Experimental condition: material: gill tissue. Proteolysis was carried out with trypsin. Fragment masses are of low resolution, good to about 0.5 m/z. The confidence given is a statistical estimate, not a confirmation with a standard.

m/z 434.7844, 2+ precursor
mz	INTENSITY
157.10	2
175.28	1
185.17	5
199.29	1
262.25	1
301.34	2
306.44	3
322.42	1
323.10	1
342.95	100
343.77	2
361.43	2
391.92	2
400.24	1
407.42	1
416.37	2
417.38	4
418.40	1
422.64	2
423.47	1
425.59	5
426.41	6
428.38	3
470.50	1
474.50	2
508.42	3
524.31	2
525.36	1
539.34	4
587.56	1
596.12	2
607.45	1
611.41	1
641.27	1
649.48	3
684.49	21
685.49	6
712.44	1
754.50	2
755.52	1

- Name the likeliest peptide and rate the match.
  {"IAPLLVSR": "almost certain"}

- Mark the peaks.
  361.43 y3
474.50 y4
684.49 y6
342.95 y6++
185.17 b2
508.42 b5
685.49 y6 iso1

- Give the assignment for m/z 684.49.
  The identity of the m/z 684.49 peak is y6: the last 6 residues (PLLVSR), charge 1+.

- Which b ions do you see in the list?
  b2 and b5.

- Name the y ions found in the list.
  y3, y4 and y6.

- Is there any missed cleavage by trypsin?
  Zero.